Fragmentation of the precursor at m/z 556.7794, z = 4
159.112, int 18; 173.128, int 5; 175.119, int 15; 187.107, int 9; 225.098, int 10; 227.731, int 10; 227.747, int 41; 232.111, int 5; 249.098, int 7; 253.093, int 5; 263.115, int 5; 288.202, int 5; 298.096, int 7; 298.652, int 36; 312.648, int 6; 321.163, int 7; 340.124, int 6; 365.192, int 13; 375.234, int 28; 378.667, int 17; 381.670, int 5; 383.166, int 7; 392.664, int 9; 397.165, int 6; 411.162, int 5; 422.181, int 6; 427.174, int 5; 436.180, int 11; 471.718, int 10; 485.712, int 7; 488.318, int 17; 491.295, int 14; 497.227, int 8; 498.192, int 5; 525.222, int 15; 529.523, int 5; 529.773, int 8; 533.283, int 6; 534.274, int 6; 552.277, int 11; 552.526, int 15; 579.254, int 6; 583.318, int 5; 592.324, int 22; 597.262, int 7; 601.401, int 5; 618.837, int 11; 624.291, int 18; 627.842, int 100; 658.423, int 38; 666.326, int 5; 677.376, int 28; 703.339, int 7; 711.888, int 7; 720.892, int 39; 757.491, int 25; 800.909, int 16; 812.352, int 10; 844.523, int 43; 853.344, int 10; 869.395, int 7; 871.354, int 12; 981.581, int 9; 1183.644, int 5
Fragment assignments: [(175.119, "y1+"), (288.202, "y2+"), (375.234, "y3+"), (488.318, "y4+"), (601.401, "y5+"), (658.423, "y6+"), (757.491, "y7+"), (844.523, "y8+"), (981.581, "y9+"), (491.295, "y9++"), (1183.644, "y11+"), (592.324, "y11++"), (627.842, "y12++"), (677.376, "y13++"), (720.892, "y14++"), (800.909, "y15++"), (534.274, "y15+++"), (666.326, "y18+++"), (365.192, "b3+"), (525.222, "b4+"), (263.115, "b4++"), (624.291, "b5+"), (312.648, "b5++"), (392.664, "b6++"), (871.354, "b7+"), (436.180, "b7++"), (485.712, "b8++"), (812.352, "b15++"), (583.318, "y11-H2O++"), (618.837, "y12-H2O++"), (711.888, "y14-H2O++"), (853.344, "b7-H2O+"), (427.174, "b7-H2O++"), (497.227, "a4+"), (552.277, "precursor-H2O++++"), (552.526, "precursor-NH3++++"), (159.112, "int. SV-CO"), (187.107, "int. SV"), (225.098, "int. HS"), (253.093, "int. DH"), (298.096, "int. HC[+57.0215]"), (340.124, "int. SDH"), (397.165, "int. HC[+57.0215]V"), (411.162, "int. ASDH")]
Best candidate: VQHC[+57.0215]VC[+57.0215]SVASDHSVGLLSLR
Assignment confidence: high, 99%
Elemental formula: C92H154N30O30S2
Theoretical neutral mass: 2223.0889 Da
Precursor error: -0.2 ppm
Matched intensity: 76%
Bond coverage: 17 of 19
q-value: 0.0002
Neutral mass: 2223.088 Da

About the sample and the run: Enzyme: trypsin. Fragmentation was done with HCD.